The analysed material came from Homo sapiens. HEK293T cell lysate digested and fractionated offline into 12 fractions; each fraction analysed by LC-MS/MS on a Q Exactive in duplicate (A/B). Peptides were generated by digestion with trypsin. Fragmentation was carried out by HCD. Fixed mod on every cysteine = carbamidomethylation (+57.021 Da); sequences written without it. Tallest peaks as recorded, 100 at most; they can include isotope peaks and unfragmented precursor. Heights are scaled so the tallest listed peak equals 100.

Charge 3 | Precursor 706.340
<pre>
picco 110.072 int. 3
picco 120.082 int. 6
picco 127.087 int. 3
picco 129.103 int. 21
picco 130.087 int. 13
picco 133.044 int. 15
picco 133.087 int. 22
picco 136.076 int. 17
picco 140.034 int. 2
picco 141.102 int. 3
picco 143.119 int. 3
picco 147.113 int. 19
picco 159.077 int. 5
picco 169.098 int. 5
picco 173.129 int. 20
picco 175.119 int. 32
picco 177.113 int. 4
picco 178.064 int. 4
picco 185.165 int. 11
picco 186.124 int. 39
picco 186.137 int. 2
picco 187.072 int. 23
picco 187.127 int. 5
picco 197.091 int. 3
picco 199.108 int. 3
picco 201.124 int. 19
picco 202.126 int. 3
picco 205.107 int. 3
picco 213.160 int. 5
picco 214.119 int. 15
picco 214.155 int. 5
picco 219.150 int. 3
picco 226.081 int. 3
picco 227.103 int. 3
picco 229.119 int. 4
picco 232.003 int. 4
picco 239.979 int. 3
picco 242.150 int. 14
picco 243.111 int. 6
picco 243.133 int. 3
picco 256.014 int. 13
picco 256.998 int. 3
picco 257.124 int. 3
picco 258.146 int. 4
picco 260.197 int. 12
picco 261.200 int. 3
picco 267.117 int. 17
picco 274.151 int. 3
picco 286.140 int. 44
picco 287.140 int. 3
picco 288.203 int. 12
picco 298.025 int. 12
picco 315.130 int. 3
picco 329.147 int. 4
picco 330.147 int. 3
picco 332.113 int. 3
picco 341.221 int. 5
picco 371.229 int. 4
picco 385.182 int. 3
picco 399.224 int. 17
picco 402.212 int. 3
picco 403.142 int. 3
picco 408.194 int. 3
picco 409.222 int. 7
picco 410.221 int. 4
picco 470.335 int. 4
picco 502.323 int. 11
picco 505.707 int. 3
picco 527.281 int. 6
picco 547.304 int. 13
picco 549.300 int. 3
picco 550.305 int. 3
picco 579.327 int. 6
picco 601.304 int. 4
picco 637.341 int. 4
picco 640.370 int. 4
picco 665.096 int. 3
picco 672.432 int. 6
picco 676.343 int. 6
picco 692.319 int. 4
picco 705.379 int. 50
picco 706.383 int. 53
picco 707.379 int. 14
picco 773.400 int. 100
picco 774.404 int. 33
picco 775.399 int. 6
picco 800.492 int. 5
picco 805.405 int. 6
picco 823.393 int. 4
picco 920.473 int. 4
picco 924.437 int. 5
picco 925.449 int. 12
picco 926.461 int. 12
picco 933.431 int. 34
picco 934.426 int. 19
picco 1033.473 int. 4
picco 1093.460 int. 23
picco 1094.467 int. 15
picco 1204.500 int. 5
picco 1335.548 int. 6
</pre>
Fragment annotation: 175.119 y1+, 288.203 y2+, 547.304 y4+, 676.343 y5+, 773.400 y6+, 933.431 y7+, 1093.460 y8+, 187.072 b2+, 286.140 b3+, 399.224 b4+, 527.281 b5+, 640.370 b6+, 1204.500 y9-NH3+, 159.077 a2+, 258.146 a3+, 371.229 a4+, 257.124 internal-AAN, 341.221 internal-VLQ, 385.182 internal-AANQ, 403.142 internal-NQC, 133.044 C(cam) immonium, 774.404 y6+ iso1, 934.426 y7+ iso1, 1094.467 y8+ iso1
Leading candidate: GEVLQIAANQCCPECVLR - 99%
Elemental formula: C86H145N27O29S3; Calculated mass: 2115.9864 Da; Explained intensity: 41%; Bond coverage: 12 of 17; Source protein: Extracellular matrix organizing protein FRAS1 (FRAS1, Q86XX4); Taxon: Homo sapiens; Stretches of unproven order: G1-E2, A7-Q10, C15-V16